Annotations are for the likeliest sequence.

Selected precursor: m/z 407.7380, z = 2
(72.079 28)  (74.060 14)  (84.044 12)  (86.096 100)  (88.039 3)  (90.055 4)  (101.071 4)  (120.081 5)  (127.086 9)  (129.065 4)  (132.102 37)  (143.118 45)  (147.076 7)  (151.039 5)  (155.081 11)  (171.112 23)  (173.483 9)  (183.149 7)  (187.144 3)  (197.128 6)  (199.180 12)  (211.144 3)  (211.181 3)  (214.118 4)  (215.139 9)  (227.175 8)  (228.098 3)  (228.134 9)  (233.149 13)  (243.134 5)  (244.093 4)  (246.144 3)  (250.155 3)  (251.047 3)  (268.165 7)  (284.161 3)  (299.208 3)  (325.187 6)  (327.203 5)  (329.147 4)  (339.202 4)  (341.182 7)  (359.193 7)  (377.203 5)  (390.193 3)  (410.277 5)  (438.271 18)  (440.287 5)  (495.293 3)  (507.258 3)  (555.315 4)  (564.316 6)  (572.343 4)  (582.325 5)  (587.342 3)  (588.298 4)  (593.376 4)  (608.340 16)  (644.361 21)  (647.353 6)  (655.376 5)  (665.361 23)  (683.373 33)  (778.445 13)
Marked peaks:
* 132.102 = y1 +I
* 233.149 = y2 +T
* 377.203 = y4 +GS
* 587.342 = y6 +PL
* 644.361 = y7 +G
* 171.112 = b2 +AV
* 228.134 = b3 +G
* 325.187 = b4 +P
* 438.271 = b5 +L
* 495.293 = b6 +G
* 582.325 = b7 +S
* 683.373 = b8 +T
* 215.139 = y2-H2O
* 359.193 = y4-H2O
* 564.316 = b7-H2O
* 665.361 = b8-H2O
* 143.118 = a2
* 410.277 = a5
* 655.376 = a8
* 127.086 = GP-CO internal
* 155.081 = GP internal
* 183.149 = PL-CO internal
* 211.144 = PL internal
* 268.165 = GPL internal
* 72.079 = imm(V)
* 74.060 = imm(T)
* 86.096 = imm(L/I)
Top hit: AVGPLGSTI [confident, 99%]
Mods: none | Mass error: +2.2 ppm | Intensity explained: 70% | Cleavages seen: 7 of 8 | Protein's organism: Homo sapiens | Residues whose order the peaks leave open: A1-V2

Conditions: Organism of origin: Homo sapiens. Conditions of this sample: run type: fraction series; strain: SK-N-MC expressing HLA-A*02:01; material: cells; health: Ewing sarcoma; treatment: untreated; extract: HLA class I peptides (bb7.2 immunoprecipitation); fraction: 10. The peptides were analyzed without enzymatic digestion. The measurements were made on Orbitrap Fusion.